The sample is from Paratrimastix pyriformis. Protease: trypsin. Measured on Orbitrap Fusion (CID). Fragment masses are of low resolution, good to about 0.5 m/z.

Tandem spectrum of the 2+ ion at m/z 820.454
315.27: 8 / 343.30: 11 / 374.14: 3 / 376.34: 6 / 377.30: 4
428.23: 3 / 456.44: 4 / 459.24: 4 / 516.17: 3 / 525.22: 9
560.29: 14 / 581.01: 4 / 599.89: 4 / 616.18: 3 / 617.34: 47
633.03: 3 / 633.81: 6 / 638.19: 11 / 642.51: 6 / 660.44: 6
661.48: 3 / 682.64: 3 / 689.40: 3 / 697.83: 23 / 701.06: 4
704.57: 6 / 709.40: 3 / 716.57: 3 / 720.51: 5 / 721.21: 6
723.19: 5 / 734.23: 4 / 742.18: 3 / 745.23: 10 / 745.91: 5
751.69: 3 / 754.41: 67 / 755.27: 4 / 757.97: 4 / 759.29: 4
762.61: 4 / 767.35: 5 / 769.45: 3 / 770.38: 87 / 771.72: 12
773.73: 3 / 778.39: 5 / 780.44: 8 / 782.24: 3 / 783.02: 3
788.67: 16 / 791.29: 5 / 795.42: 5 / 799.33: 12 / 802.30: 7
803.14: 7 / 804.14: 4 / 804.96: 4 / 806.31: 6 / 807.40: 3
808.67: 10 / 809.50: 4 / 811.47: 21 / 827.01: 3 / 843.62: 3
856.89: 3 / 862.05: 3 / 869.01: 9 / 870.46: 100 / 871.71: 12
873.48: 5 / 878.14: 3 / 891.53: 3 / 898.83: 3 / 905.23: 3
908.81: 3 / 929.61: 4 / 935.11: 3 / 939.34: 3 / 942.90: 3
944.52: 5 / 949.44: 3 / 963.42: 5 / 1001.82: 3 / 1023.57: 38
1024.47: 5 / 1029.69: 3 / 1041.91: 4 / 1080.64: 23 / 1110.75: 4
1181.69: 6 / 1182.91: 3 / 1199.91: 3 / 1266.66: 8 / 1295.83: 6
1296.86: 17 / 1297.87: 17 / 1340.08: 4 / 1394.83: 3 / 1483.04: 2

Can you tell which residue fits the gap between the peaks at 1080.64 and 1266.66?
Gap: 186.02 | Match: tryptophan (W) | Residue mass: 186.08

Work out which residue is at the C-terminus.
Asparagine, i.e. N.

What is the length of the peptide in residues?
14 residues long.

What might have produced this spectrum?
[TMT6plex]-ASAGTPGVPIWQIN 99%

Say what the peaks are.
374.14 y3; 560.29 y4; 770.38 y6; 1023.57 y9; 1181.69 y11; 459.24 b3; 617.34 b5; 870.46 b8; 1080.64 b10; 1266.66 b11; 1394.83 b12; 949.44 b9-H2O; 811.47 parent-H2O++; 1024.47 y9 13C

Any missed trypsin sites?
None.

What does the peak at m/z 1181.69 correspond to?
Peak m/z 1181.69 -> y11: the last 11 residues (GTPGVPIWQIN), charge 1+.

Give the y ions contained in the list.
y3, y4, y6, y9 and y11.